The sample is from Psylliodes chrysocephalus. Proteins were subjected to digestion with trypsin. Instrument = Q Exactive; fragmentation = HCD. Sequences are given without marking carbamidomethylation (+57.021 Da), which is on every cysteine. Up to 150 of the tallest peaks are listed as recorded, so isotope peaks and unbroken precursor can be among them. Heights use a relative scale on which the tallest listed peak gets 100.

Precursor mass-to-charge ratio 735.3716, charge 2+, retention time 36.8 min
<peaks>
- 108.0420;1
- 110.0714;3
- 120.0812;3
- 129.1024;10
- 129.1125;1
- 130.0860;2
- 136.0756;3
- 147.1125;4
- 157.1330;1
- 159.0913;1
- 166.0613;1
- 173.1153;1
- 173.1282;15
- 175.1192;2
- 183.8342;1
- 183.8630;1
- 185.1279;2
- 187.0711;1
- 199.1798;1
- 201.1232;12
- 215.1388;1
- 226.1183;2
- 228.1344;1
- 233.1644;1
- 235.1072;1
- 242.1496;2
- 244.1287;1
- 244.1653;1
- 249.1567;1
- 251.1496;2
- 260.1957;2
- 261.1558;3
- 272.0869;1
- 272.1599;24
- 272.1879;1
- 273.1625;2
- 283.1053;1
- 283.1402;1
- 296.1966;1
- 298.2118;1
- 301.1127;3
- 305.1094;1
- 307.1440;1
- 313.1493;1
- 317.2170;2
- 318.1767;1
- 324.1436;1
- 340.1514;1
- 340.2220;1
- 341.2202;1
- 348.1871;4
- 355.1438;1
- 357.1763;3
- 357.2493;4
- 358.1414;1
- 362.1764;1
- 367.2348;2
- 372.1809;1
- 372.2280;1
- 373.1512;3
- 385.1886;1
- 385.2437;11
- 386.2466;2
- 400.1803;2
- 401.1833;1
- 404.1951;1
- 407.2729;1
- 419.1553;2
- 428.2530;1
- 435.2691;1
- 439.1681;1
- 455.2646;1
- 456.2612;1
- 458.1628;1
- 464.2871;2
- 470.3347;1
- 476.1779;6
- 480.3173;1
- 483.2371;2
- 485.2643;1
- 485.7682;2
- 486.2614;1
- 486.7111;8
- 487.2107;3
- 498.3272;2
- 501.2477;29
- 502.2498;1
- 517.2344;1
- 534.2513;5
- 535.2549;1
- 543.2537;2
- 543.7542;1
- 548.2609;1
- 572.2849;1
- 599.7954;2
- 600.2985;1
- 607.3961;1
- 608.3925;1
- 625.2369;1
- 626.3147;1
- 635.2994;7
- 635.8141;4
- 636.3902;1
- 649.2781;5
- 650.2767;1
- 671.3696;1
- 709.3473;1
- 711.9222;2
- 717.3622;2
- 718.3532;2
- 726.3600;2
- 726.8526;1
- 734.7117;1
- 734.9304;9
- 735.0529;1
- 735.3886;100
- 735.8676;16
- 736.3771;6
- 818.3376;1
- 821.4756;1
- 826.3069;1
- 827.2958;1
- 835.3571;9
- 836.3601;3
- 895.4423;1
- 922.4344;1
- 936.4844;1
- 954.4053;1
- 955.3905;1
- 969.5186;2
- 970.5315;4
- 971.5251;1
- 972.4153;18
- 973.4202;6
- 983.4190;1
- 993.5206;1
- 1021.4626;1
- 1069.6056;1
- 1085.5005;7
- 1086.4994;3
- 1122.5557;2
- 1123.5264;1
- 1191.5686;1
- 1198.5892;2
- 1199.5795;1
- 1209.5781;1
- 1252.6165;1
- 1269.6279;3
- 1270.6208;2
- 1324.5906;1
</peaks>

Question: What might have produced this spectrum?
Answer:
* SIALIHWDGESNK, probability 0.99

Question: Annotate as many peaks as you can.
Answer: 110.0714 is imm H; 129.1024 is y1-H2O+; 130.0860 is y1-NH3+; 147.1125 is y1+; 157.1330 is int(IA-CO); 159.0913 is imm W; 173.1282 is a2+; 185.1279 is int(IA); 187.0711 is int(GE); 201.1232 is b2+; 244.1287 is y2-NH3+; 244.1653 is a3+; 251.1496 is int(IH); 261.1558 is y2+; 272.1599 is b3+; 273.1625 is b3+ isotope; 298.2118 is int(IAL); 324.1436 is int(HW); 348.1871 is y3+; 357.2493 is a4+; 367.2348 is b4-H2O+; 385.2437 is b4+; 386.2466 is b4+ isotope; 435.2691 is int(ALIH); 470.3347 is a5+; 480.3173 is b5-H2O+; 486.7111 is y8++; 487.2107 is y8++ isotope; 498.3272 is b5+; 534.2513 is y5+; 535.2549 is y5+ isotope; 543.2537 is y9++; 543.7542 is y9++ isotope; 599.7954 is y10++; 600.2985 is y10++ isotope; 626.3147 is y11-H2O++; 649.2781 is y6+; 650.2767 is y6+ isotope; 726.3600 is prec-H2O++; 726.8526 is prec-NH3++; 818.3376 is y7-NH3+; 835.3571 is y7+; 836.3601 is y7+ isotope; 936.4844 is b8+; 954.4053 is y8-H2O+; 955.3905 is y8-NH3+; 972.4153 is y8+; 973.4202 is y8+ isotope; 993.5206 is b9+; 1085.5005 is y9+; 1086.4994 is y9+ isotope; 1122.5557 is b10+; 1191.5686 is b11-H2O+; 1198.5892 is y10+; 1209.5781 is b11+; 1269.6279 is y11+; 1270.6208 is y11+ isotope

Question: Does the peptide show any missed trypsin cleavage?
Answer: No missed cleavages.

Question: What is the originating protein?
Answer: Regucalcin (PSYICH_LOCUS8466, A0A9P0CXQ7), residues 77 to 89.

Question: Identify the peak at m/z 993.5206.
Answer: Ion b9+ is the peak at m/z 993.5206: the first 9 residues (SIALIHWDG), charge 1+.